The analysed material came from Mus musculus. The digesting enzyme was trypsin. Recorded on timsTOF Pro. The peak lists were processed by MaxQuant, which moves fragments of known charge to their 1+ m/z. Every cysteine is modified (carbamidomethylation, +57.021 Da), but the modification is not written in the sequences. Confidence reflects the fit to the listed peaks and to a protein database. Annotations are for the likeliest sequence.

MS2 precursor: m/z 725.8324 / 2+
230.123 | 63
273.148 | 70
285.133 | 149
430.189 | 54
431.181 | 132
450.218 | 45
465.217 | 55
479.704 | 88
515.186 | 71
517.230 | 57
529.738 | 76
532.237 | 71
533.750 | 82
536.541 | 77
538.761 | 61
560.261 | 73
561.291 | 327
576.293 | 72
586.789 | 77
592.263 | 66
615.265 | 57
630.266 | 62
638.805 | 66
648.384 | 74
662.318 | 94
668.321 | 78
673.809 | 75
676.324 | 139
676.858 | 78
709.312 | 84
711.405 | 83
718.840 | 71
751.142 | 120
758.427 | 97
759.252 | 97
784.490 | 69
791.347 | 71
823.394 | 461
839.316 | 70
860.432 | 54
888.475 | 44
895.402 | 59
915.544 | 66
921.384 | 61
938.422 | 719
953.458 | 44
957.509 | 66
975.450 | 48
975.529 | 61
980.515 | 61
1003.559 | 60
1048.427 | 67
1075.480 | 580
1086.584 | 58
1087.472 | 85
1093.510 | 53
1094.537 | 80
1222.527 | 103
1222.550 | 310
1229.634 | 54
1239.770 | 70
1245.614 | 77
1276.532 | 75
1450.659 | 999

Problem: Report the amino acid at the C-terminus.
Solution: Arginine [R].

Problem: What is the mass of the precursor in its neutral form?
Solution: The expression (m/z − 1.00728) × 2 evaluates to 1449.650 Da.

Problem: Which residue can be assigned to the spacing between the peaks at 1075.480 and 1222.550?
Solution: The residue mass of phenylalanine (F) is 147.068, which matches the gap of 147.070.

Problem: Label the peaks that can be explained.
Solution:
y5	561.291
y6 +D	676.324
y7 +F	823.394
y8 +D	938.422
y9 +H	1075.480
y10 +F	1222.550
y11++ +L	668.321
b11	1276.532
y8-NH3	921.384
y9-NH3++	529.738
parent	1450.659
int HDFD	515.186

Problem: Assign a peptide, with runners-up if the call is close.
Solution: DLFHDFDITGDR
Posterior probability: 0.99

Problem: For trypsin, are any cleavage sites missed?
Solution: Missed cleavages: none.

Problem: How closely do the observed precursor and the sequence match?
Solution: The computed m/z is 725.8335; the error is therefore -1.5 ppm.

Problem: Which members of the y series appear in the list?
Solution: y5, y6, y7, y8, y9, y10 and y11.

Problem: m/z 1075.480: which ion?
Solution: Ion: y9. m/z: 1075.480. Corresponds to the last 9 residues (HDFDITGDR), charge 1+.